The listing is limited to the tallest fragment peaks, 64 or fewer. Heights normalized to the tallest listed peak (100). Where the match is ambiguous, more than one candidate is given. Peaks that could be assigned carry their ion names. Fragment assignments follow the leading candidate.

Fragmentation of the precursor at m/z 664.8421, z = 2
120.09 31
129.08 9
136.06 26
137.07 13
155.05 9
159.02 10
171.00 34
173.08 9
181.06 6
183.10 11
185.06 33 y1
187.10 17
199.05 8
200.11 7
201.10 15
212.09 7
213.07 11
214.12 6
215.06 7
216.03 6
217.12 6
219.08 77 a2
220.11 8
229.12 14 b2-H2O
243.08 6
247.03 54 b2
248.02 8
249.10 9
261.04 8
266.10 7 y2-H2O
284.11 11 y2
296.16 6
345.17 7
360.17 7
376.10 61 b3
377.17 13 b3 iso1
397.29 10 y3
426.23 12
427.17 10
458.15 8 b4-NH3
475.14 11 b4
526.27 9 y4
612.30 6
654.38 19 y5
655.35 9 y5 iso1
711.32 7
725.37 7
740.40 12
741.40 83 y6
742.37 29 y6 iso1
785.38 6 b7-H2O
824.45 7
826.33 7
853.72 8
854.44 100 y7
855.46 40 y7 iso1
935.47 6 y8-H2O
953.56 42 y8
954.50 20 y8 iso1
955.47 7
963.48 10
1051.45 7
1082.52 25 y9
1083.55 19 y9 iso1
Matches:
* DMEVLSQEIVR[+10.0083], probability 99%
Theoretical neutral mass: 1327.6681 Da
Bond coverage: 9 of 10
Source protein: GRIP1-associated protein 1 (GRIPAP1, Q4V328)
Protein positions: 812-822
Neutral mass: 1327.670 Da
Residues the ladder does not order: D1-M2

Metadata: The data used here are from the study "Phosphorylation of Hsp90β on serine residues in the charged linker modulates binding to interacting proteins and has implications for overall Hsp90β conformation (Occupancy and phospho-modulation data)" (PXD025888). Taxon: Homo sapiens. Which instrument? Orbitrap Fusion. Fragments were measured at unit resolution, so match them within 0.5 m/z.